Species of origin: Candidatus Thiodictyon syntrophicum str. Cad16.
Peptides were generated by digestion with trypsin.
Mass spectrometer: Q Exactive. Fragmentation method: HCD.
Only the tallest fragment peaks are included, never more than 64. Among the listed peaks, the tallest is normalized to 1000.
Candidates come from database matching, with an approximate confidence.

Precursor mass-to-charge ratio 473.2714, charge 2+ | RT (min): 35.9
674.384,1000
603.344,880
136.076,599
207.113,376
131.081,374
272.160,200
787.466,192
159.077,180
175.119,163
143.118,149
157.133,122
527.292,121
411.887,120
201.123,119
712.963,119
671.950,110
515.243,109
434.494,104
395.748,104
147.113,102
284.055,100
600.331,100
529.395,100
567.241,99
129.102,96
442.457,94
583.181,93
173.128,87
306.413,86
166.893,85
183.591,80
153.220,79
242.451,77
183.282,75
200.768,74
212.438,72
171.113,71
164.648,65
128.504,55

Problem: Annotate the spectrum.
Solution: 674.384: y6+, 603.344: y5+, 131.081: a2+, 272.160: b3+, 787.466: y7+, 159.077: b2+, 175.119: y1+

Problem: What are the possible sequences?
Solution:
1. SALASEIVR - near certain

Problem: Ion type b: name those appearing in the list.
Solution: b2 and b3.